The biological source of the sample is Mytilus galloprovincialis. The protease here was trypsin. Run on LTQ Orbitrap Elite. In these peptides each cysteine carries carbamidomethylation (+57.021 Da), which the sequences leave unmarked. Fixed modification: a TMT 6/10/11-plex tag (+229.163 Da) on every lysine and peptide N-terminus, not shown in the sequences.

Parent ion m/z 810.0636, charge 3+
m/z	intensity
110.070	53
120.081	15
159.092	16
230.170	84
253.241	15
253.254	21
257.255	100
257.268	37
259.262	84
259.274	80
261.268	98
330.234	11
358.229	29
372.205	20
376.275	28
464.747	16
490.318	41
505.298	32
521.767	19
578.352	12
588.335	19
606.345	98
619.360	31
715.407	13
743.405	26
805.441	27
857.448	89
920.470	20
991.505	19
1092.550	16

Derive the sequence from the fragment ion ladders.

The uncharged mass of the precursor at m/z 810.0636 (3+) is 2427.169 Da.

Here is the y series, read from the C-terminus and starting from water plus a proton (19.018):
y1 376.275: +357.257 = K(+229.16)
y2 490.318: +114.043 = N
y3 619.360: +129.042 = E
y4 805.441: +186.081 = W
y5 920.470: +115.029 = D
y6 991.505: +71.035 = A
y7 1092.550: +101.045 = T
Last y ion to MH+: 1335.63 = unidentified residues

The b ions, taken from the N-terminus, build up from a proton (1.007):
b1 358.229: +357.222 = Q with the terminal +229.16
b2 505.298: +147.069 = F
b3 606.345: +101.047 = T
b4 743.405: +137.060 = H
b5 857.448: +114.043 = N

b 857.448 plus y 1092.550 differs from the neutral mass plus two protons by 479.19 = unidentified residues

Together the steps give QFTHN(479.19 Da)TADWENK, with each open stretch written as its mass.

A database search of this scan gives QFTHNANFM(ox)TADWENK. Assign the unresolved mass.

479.19 Da is ANFM(ox), whose residues add up to 479.184.
Total: 2427.168 Da calculated, 2427.169 Da from the precursor.

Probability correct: 0.99
Fragment ions:
m/z 110.070: imm. H
m/z 120.081: imm. F
m/z 159.092: imm. W
m/z 230.170: whole tag
m/z 330.234: a1
m/z 358.229: b1
m/z 372.205: b4^2
m/z 376.275: y1
m/z 464.747: b6^2
m/z 490.318: y2
m/z 505.298: b2
m/z 521.767: b7^2
m/z 578.352: a3
m/z 588.335: b3-H2O
m/z 606.345: b3
m/z 619.360: y3
m/z 715.407: a4
m/z 743.405: b4
m/z 805.441: y4
m/z 857.448: b5
m/z 920.470: y5
m/z 991.505: y6
m/z 1092.550: y7